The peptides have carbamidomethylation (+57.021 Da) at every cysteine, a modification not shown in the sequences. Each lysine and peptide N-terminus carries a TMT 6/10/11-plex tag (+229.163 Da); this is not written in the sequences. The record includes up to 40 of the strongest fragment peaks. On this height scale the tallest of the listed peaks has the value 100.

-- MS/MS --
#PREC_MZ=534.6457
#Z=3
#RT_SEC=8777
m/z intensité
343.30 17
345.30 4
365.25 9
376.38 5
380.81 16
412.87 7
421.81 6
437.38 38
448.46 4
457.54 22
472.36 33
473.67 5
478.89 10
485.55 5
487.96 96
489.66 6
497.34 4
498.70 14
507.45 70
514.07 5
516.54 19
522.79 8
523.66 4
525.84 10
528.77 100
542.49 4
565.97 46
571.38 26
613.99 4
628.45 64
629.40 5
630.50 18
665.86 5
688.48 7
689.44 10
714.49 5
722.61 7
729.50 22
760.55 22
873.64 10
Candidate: AQLFALTGVQ[+0.9840]PAR
Posterior probability: 99%
Modified residues: deamidation on Q10
Calculated mass: 1600.9140 Da
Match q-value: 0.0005
From protein: Ubiquitin carboxyl-terminal hydrolase 14 (USP14, P54578)
Location: 31-43
Organism: Homo sapiens
Residues whose order the peaks leave open: A1-L3, P11-A12
What each peak is: 343.30 [y3], 365.25 [y7^2], 380.81 [b5^2], 412.87 [y8-18^2], 421.81 [y8^2], 437.38 [b6^2], 448.46 [y9-18^2], 457.54 [y9^2], 472.36 [y4], 478.89 [b7-18^2], 487.96 [b7^2], 507.45 [b8-18^2], 516.54 [b8^2], 528.77 [parent-18^3], 542.49 [b3], 565.97 [b9^2], 571.38 [y5], 628.45 [y6], 629.40 [y6 isotope], 630.50 [b10^2], 689.44 [b4], 714.49 [b12^2], 729.50 [y7], 760.55 [b5], 873.64 [b6]

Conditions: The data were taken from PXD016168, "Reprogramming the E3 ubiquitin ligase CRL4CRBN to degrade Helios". Derived from Homo sapiens. Recorded for this sample: run type: fraction series; strain: Jurkat; material: cells; health: T-cell acute lymphoblastic leukemia cell line; time: 4 hours; tmt channels: vehicle (DMSO) x3, ALV1 1 µM, ALV2 1 µM; fraction: 18. Proteolysis: trypsin. The fragmentation method was CID, and the measurements were made on Orbitrap Fusion Lumos. Low-resolution MS/MS; allow 0.5 m/z on fragment masses.